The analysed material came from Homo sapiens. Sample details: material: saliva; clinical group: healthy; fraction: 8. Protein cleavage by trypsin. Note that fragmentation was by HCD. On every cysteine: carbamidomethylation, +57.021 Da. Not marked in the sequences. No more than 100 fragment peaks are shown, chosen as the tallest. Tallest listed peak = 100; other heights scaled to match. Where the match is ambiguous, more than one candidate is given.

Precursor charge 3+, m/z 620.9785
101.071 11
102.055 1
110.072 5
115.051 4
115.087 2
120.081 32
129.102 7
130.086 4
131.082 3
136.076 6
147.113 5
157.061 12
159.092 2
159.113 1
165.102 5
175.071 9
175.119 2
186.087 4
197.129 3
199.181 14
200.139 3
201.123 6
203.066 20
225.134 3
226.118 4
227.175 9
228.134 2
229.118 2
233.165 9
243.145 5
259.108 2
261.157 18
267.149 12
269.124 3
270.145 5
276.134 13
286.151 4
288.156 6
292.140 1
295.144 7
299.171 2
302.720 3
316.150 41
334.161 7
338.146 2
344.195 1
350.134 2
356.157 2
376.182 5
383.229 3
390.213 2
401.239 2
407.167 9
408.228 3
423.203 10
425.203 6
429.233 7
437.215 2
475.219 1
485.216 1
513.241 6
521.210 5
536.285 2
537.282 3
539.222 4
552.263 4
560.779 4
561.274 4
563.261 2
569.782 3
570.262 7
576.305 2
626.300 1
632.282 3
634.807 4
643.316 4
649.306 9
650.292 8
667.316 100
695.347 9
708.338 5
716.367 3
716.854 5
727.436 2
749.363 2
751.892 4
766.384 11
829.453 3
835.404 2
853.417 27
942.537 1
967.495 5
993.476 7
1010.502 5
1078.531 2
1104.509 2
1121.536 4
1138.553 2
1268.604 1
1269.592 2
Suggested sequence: SDIIFFQR[+0.9840]SVPGHDNK (confidence 0.90); or SDIIFFQ[+0.9840]RSVPGHDNK (confidence 0.05)
Same sequence; the site is what is uncertain.
Formula: C83H125N23O26
Precursor mass error: -1.6 ppm
Intensity explained: 77%
Backbone bonds with an ion: 14 of 15
Protein: Interleukin-18 (IL18, Q14116)
Annotated peaks (top candidate):
| m/z | ion |
|---|---|
| 147.113 | y1 |
| 261.157 | y2 |
| 131.082 | y2(2+) |
| 376.182 | y3 |
| 513.241 | y4 |
| 570.262 | y5 |
| 667.316 | y6 |
| 334.161 | y6(2+) |
| 766.384 | y7 |
| 853.417 | y8 |
| 1010.502 | y9 |
| 1138.553 | y10 |
| 569.782 | y10(2+) |
| 643.316 | y11(2+) |
| 716.854 | y12(2+) |
| 203.066 | b2 |
| 316.150 | b3 |
| 429.233 | b4 |
| 576.305 | b5 |
| 129.102 | y1-H2O |
| 130.086 | y1-NH3 |
| 243.145 | y2-H2O |
| 649.306 | y6-H2O |
| 650.292 | y6-NH3 |
| 749.363 | y7-NH3 |
| 835.404 | y8-H2O |
| 993.476 | y9-NH3 |
| 1121.536 | y10-NH3 |
| 560.779 | y10-H2O(2+) |
| 561.274 | y10-NH3(2+) |
| 1268.604 | y11-NH3 |
| 634.807 | y11-NH3(2+) |
| 708.338 | y12-NH3(2+) |
| 175.071 | a2 |
| 288.156 | a3 |
| 401.239 | a4 |
| 197.129 | internal VP |
| 199.181 | internal II-CO |
| 201.123 | internal DI-CO |
| 227.175 | internal II |
| 229.118 | internal DI |
| 267.149 | internal FF-CO |
| 276.134 | internal FQ |
| 286.151 | internal QR[+0.9840] |
| 292.140 | internal PGH |
| 295.144 | internal FF |
| 344.195 | internal R[+0.9840]SV |
| 407.167 | internal PGHD |
| 408.228 | internal IFF |
| 423.203 | internal FFQ |
| 521.210 | internal PGHDN |
| 536.285 | internal IFFQ |
| 101.071 | imm Q |
| 110.072 | imm H |
| 120.081 | imm F |